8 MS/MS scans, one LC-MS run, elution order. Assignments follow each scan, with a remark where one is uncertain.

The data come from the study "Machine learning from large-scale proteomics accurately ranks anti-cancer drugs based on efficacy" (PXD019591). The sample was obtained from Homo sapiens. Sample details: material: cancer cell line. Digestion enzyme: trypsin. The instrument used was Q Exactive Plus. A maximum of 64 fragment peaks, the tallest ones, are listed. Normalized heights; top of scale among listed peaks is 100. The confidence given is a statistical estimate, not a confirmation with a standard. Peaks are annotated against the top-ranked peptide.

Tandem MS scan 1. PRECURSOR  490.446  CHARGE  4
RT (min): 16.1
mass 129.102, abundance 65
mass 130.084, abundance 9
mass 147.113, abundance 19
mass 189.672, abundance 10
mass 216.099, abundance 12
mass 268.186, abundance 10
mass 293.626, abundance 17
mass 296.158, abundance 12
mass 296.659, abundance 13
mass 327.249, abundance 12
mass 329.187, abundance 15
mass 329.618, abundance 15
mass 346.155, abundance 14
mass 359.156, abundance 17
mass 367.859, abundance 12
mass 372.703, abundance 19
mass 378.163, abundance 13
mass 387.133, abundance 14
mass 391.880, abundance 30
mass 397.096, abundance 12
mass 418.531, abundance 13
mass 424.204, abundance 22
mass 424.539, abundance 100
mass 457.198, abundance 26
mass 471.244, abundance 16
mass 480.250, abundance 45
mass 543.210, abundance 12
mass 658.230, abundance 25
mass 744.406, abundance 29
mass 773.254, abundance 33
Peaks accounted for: 147.113 (y1 +K); 329.187 (y6^2+); 744.406 (y7 +S); 372.703 (y7^2+); 480.250 (y9^2+ +SQ); 359.156 (b3 +KDD); 129.102 (y1-H2O); 130.084 (y1-NH3); 471.244 (y9-H2O^2+); 658.230 (b6-H3PO4); 329.618 (b6-H3PO4^2+); 773.254 (b7-H3PO4); 387.133 (b7-H3PO4^2+); 216.099 (internal SQ)
Leading candidate: KDDDS(+79.97)DDESQSSHTGKK
Match confidence: 98%
Close rivals: nothing close
Mods: phosphorylation on S5
Theoretical neutral mass: 1957.7538 Da
Intensity explained: 50%
Bonds covered: 5 of 16
Taxon: Homo sapiens
Precursor neutral mass: 1957.755 Da

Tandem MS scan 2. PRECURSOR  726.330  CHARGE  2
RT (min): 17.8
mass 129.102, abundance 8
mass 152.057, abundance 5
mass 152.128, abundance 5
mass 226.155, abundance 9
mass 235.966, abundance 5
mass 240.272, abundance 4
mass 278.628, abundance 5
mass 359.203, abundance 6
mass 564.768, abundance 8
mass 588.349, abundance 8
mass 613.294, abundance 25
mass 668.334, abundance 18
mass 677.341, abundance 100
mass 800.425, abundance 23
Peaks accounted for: 359.203 (y3 +PSR); 588.349 (y5 +TK); 800.425 (y7 +PD); 226.155 (b2 +KP); 564.768 (y11-H3PO4^2+); 613.294 (y12-H3PO4^2+); 677.341 (prec-H3PO4^2+)
Leading candidate: KPSDGS(+79.97)PDTKPSR
Match confidence: 60%
Close rivals: KPS(+79.97)DGSPDTKPSR - 30%
The doubt is over which residue is modified.
Taxon: Homo sapiens
Precursor neutral mass: 1450.645 Da

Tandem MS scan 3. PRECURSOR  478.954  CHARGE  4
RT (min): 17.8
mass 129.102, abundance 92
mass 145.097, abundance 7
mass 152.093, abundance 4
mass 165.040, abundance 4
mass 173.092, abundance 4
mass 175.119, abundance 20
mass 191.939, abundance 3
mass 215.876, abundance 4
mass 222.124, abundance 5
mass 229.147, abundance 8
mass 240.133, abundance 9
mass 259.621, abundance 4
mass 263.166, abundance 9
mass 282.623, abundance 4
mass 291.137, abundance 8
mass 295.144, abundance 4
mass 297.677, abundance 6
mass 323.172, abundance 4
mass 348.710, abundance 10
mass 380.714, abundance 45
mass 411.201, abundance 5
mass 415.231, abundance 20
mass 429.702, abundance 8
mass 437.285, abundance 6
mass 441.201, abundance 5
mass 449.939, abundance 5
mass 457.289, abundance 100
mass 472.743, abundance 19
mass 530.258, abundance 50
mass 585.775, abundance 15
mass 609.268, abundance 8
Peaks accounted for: 175.119 (y1 +R); 457.289 (y4 +PGK); 229.147 (y4^2+); 415.231 (y7^2+ +DEK); 472.743 (y8^2+ +D); 530.258 (y9^2+ +D); 348.710 (y6-H2O^2+); 585.775 (y10-H2O^2+); 240.133 (b2-H2O); 411.201 (b4-H2O)
Leading candidate: EKNGS(+79.97)EEDDDEKPGKR
Match confidence: 90%
Close rivals: nothing close
Mods: phosphorylation on S5
Theoretical neutral mass: 1911.7847 Da
Intensity explained: 52%
Bonds covered: 5 of 15
Taxon: Homo sapiens
Precursor neutral mass: 1911.787 Da

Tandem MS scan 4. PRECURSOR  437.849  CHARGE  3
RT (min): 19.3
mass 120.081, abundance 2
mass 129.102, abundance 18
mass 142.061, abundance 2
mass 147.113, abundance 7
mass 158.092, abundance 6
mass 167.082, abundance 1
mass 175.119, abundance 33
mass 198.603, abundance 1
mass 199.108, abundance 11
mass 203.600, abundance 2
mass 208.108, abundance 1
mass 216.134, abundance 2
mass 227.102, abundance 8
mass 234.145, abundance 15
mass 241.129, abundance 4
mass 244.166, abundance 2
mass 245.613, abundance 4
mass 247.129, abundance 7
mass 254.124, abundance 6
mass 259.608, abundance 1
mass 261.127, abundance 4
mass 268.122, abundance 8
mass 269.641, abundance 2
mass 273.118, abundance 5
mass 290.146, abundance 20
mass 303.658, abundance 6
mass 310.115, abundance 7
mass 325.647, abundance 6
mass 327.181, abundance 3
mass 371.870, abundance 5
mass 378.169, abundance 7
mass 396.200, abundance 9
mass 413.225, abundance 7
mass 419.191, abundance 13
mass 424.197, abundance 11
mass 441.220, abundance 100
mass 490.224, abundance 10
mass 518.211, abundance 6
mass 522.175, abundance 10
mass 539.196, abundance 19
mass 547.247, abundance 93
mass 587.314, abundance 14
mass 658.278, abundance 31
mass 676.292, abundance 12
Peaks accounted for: 175.119 (y1 +R); 290.146 (y2 +D); 419.191 (y3 +E); 490.224 (y4 +A); 245.613 (y4^2+); 547.247 (y5 +G); 676.292 (y6 +E); 539.196 (b4); 158.092 (y1-NH3); 273.118 (y2-NH3); 658.278 (y6-H2O); 378.169 (y7-H2O^2+); 241.129 (b2-NH3); 327.181 (b3-H3PO4); 441.220 (b4-H3PO4); 522.175 (b4-NH3); 269.641 (b5-H3PO4^2+); 310.115 (b5-NH3^2+); 199.108 (internal PE-CO); 227.102 (internal PE)
Leading candidate: TRS(+79.97)NPEGAEDR
Match confidence: 85%
Close rivals: T(+79.97)RSNPEGAEDR - 10%
The doubt is over which residue is modified.
Mods: phosphorylation on S3
Theoretical neutral mass: 1310.5252 Da
Intensity explained: 74%
Bonds covered: 7 of 10
Taxon: Homo sapiens
Precursor neutral mass: 1310.525 Da

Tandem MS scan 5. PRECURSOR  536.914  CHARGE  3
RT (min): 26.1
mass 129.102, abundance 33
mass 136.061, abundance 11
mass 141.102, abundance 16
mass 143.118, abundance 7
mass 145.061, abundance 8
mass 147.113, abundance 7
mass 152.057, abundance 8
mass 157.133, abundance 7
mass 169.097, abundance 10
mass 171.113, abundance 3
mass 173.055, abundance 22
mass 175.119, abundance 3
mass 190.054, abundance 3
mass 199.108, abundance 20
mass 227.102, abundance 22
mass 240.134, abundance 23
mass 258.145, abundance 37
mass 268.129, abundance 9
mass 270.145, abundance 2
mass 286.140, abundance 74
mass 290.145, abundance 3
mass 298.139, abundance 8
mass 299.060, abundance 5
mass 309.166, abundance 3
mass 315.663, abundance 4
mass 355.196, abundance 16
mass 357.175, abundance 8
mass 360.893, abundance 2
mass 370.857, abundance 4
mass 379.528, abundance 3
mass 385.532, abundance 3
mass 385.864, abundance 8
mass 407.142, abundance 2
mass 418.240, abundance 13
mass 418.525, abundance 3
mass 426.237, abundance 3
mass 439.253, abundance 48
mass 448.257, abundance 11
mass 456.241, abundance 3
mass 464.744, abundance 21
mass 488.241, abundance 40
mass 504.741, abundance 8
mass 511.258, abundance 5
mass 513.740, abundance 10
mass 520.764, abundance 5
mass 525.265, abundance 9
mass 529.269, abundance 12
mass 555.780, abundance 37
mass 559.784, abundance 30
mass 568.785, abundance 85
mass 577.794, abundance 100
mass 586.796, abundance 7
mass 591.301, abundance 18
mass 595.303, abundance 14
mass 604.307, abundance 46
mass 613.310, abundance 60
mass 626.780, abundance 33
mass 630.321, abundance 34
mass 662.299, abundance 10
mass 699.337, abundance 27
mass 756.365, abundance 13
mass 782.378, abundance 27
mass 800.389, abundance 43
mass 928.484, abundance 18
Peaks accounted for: 147.113 (y1 +K); 418.240 (y3 +RD); 630.321 (y5 +PD); 315.663 (y5^2+); 513.740 (y8^2+ +KTS(+79.97)); 626.780 (y10^2+ +PE); 662.299 (y11^2+ +A); 173.055 (b2 +DG); 286.140 (b3 +L); 357.175 (b4 +A); 129.102 (y1-H2O); 699.337 (y6-H3PO4); 800.389 (y7-H3PO4); 928.484 (y8-H3PO4); 464.744 (y8-H3PO4^2+); 529.269 (y9-H3PO4^2+); 577.794 (y10-H3PO4^2+); 613.310 (y11-H3PO4^2+); 268.129 (b3-H2O); 145.061 (a2); 258.145 (a3); 141.102 (internal AP-CO); 143.118 (internal GL-CO); 169.097 (internal AP); 171.113 (internal GL); 199.108 (internal PE-CO); 227.102 (internal PE); 298.139 (internal APE); 355.196 (internal PEK); 426.237 (internal APEK)
Leading candidate: DGLAPEKTS(+79.97)PDRDK
Match confidence: 95%
Close rivals: nothing close
Mods: phosphorylation on S9
Theoretical neutral mass: 1607.7192 Da
Intensity explained: 58%
Bonds covered: 7 of 13
Taxon: Homo sapiens
Precursor neutral mass: 1607.720 Da

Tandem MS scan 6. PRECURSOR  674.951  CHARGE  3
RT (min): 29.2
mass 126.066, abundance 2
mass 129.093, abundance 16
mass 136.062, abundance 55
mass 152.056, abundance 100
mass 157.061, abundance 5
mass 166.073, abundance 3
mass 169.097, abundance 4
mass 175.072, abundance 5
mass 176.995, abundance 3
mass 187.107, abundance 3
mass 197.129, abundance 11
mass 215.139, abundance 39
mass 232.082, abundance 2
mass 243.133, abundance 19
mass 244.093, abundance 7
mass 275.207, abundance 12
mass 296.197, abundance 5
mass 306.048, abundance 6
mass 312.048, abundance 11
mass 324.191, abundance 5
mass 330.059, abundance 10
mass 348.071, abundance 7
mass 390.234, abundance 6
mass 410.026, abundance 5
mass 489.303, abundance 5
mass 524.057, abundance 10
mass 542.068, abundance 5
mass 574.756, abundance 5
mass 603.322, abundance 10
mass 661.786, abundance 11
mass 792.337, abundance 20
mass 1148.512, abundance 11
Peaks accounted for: 275.207 (y2 +KK); 390.234 (y3 +D); 489.303 (y4 +V); 243.133 (b2 +EL); 187.107 (y3-NH3^2+); 1148.512 (y11-H3PO4); 574.756 (y11-H3PO4^2+); 661.786 (y13-H3PO4^2+); 792.337 (y16-H3PO4^2+); 324.191 (b3-H2O); 215.139 (a2)
Leading candidate: ELVSSSSSGS(+79.97)DSDSEVDKK
Match confidence: 40%
Close rivals: ELVSSSSSGSDS(+79.97)DSEVDKK - 25%; ELVSSSSSGSDSDS(+79.97)EVDKK - 20%; something unlisted - 15%
The doubt is over which residue is modified.
Taxon: Homo sapiens
Precursor neutral mass: 2021.831 Da

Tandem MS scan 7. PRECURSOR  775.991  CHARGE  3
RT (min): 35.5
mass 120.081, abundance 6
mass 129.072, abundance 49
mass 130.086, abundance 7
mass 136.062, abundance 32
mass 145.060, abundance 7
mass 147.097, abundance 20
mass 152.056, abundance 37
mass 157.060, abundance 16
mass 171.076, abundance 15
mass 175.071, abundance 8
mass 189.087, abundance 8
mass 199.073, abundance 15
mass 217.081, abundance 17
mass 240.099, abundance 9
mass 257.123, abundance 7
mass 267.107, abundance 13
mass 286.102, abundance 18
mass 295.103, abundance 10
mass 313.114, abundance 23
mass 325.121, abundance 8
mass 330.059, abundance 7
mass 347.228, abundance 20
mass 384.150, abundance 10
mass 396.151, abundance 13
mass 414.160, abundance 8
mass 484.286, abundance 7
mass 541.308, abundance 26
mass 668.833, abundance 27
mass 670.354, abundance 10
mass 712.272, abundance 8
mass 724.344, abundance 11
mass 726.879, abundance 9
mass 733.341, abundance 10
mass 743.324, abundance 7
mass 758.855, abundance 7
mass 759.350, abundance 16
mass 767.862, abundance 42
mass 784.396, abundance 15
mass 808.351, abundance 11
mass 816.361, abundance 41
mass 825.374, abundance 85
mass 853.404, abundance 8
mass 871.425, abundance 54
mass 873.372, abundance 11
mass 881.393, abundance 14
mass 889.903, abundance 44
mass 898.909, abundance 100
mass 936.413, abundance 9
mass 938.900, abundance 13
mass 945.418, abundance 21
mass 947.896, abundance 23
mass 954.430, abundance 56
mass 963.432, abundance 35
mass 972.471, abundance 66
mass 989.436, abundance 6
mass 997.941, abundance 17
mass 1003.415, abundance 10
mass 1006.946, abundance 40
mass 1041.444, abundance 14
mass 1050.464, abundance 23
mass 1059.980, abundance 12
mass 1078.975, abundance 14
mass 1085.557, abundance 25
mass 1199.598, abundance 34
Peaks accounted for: 347.228 (y3 +SLK); 484.286 (y4 +H); 541.308 (y5 +G); 670.354 (y6 +E); 784.396 (y7 +N); 871.425 (y8 +S); 972.471 (y9 +T); 1085.557 (y10 +L); 1199.598 (y11 +N); 668.833 (y12^2+ +H); 947.896 (y16^2+); 130.086 (y1-NH3); 724.344 (y13-H2O^2+); 767.862 (y14-H3PO4^2+); 825.374 (y15-H3PO4^2+); 898.909 (y16-H3PO4^2+); 938.900 (y16-H2O^2+); 963.432 (y17-H3PO4^2+); 1003.415 (y17-H2O^2+); 1006.946 (y18-H3PO4^2+); 1050.464 (y19-H3PO4^2+); 1078.975 (y20-H3PO4^2+); 414.160 (b5-H2O); 1041.444 (b20-H3PO4^2+); 743.324 (prec-H3PO4^3+); 145.060 (internal GS); 157.060 (internal SS-H2O); 171.076 (internal TS-H2O); 175.071 (internal SS); 189.087 (internal TS); 199.073 (internal SE-H2O); 217.081 (internal SE); 267.107 (internal EH); 120.081 (F immonium)
Leading candidate: AGSSEFDS(+79.97)EHNLTSNEGHSLK
Match confidence: 99%
Close rivals: nothing close
Mods: phosphorylation on S8
Theoretical neutral mass: 2324.9547 Da
Intensity explained: 60%
Bonds covered: 11 of 20
Taxon: Homo sapiens
Precursor neutral mass: 2324.951 Da

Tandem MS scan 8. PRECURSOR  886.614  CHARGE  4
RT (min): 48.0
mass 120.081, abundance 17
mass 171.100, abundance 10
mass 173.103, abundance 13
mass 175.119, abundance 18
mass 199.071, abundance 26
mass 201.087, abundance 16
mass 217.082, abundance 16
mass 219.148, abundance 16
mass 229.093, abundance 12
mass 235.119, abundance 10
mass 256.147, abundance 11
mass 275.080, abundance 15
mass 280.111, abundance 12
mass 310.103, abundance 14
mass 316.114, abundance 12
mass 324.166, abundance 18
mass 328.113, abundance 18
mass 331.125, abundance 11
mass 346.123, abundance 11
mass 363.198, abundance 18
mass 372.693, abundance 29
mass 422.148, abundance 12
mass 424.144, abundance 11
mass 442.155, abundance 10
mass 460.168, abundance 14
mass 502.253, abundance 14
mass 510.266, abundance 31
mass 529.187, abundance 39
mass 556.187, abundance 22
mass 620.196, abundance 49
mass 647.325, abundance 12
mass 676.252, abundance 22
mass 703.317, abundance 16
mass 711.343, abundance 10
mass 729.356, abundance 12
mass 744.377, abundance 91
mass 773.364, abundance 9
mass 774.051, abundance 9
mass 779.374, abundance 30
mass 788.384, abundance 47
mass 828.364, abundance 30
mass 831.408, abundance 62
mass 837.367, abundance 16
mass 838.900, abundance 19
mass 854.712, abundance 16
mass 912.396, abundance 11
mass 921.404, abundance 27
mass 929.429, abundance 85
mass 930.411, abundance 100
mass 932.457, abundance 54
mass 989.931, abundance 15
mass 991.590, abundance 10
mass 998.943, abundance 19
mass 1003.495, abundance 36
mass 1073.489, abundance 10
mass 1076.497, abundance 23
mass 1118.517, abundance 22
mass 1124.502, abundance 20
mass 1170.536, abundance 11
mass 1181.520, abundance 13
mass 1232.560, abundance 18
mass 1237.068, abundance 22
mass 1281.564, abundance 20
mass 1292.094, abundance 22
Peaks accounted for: 175.119 (y1 +R); 363.198 (y3 +ST); 510.266 (y4 +F); 647.325 (y5 +H); 324.166 (y5^2+); 744.377 (y6 +P); 372.693 (y6^2+); 831.408 (y7 +S); 932.457 (y8 +T); 1003.495 (y9 +A); 502.253 (y9^2+); 1118.517 (y10 +D); 1232.560 (y11 +N); 930.411 (y17^2+); 998.943 (y18^2+ +H); 217.082 (b2 +(+42.01)-SS); 346.123 (b3 +E); 460.168 (b4 +N); 620.196 (b5 +C(+57.02)); 921.404 (y17-H2O^2+); 989.931 (y18-H2O^2+); 199.071 (b2-H2O); 328.113 (b3-H2O); 442.155 (b4-H2O); 201.087 (internal AE); 235.119 (internal HP); 275.080 (internal NC(+57.02)); 331.125 (internal SEN); 422.148 (internal NC(+57.02)F); 120.081 (F immonium)
Leading candidate: (+42.01)-SSENC(+57.02)FVAENS(+79.97)SLHPESGQENDATSPHFSTR
Match confidence: 50%
Close rivals: (+42.01)-SSENC(+57.02)FVAENSS(+79.97)LHPESGQENDATSPHFSTR - 35%; (+42.01)-SSENC(+57.02)FVAENSSLHPES(+79.97)GQENDATSPHFSTR - 15%
The doubt is over which residue is modified.
Taxon: Homo sapiens
Precursor neutral mass: 3542.427 Da